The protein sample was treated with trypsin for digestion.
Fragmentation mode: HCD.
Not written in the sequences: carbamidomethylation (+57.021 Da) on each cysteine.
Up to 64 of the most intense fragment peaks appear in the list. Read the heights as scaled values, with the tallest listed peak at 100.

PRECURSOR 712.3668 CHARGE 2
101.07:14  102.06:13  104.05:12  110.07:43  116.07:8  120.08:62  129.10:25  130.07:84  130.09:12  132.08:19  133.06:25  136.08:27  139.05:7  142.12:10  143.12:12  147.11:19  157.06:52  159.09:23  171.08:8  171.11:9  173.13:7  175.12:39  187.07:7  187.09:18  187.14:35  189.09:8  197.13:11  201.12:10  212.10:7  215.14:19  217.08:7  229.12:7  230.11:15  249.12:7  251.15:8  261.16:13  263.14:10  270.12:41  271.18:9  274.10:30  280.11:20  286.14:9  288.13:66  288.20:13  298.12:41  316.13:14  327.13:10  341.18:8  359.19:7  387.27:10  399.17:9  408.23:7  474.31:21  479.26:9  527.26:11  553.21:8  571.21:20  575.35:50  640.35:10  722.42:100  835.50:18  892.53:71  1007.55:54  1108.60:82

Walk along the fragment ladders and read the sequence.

A precursor at m/z 712.3668 with charge 2+ means a neutral mass of 1422.719 Da.

From a start of water plus a proton (19.018), the y ions read from the C-terminal end:
y1 175.12: +156.10 = R
y2 288.20: +113.08 = L/I
y3 387.27: +99.07 = V
y4 474.31: +87.04 = S
y5 575.35: +101.04 = T
y6 722.42: +147.07 = F
y7 835.50: +113.08 = L/I
y8 892.53: +57.03 = G
y9 1007.55: +115.02 = D
y10 1108.60: +101.05 = T
What is left from the last y ion to MH+: 315.13 = a mass that would fit E + W

Putting the steps together: [gap 315.13]TDGLFTSVLR. This is not a full sequence. L = Leu or Ile.

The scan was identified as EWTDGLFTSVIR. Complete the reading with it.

315.13 Da is EW, whose residues add up to 315.122.
Total: 1422.714 Da calculated, 1422.719 Da from the precursor.

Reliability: 0.99
Annotated peaks:
* 722.42 = y6
* 1108.60 = y10
* 892.53 = y8
* 288.13 = a2
* 120.08 = immonium F
* 1007.55 = y9
* 575.35 = y5
* 298.12 = b2-H2O
* 175.12 = y1
* 274.10 = int TDG
* 159.09 = immonium W
* 474.31 = y4
* 571.21 = b5-H2O
* 835.50 = y7
* 316.13 = b2
* 102.06 = a1
* 288.20 = y2
* 143.12 = int GL-CO
* 387.27 = y3
* 399.17 = b3-H2O
* 271.18 = y2-NH3
* 286.14 = int DGL
* 171.11 = int GL
* 171.08 = int TS-H2O
* 189.09 = int TS
* 217.08 = int TD
* 249.12 = int FT